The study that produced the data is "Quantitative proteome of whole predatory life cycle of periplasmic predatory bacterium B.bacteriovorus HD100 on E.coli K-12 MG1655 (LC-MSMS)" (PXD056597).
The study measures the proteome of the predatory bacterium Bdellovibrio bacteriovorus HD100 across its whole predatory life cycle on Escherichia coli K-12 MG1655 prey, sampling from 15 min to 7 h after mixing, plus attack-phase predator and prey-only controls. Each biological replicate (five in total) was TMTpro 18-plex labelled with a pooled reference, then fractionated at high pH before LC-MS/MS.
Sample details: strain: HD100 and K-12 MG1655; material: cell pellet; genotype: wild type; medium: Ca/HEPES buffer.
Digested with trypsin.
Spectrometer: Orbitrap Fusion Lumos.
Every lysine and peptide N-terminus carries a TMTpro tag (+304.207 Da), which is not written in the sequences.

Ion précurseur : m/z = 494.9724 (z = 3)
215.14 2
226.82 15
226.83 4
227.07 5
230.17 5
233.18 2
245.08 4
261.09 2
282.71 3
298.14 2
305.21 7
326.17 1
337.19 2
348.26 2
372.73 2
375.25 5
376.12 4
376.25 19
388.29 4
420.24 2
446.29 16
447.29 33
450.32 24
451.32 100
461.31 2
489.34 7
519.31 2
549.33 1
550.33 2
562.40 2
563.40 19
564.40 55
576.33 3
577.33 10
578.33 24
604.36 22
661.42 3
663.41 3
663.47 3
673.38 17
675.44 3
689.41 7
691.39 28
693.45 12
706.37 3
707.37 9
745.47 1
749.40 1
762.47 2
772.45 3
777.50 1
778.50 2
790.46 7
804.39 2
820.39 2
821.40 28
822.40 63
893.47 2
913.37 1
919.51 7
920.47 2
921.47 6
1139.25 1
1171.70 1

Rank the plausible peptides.
ALDSVELK, fairly confident, 95%

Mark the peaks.
mz,ion
451.32,y1
564.40,y2
282.71,y2++
693.45,y3
376.25,b1
489.34,b2
604.36,b3
691.39,b4
790.46,b5
919.51,b6
675.44,y3-H2O
673.38,b4-H2O
772.45,b5-H2O
348.26,a1
762.47,a5
305.21,cleaved tag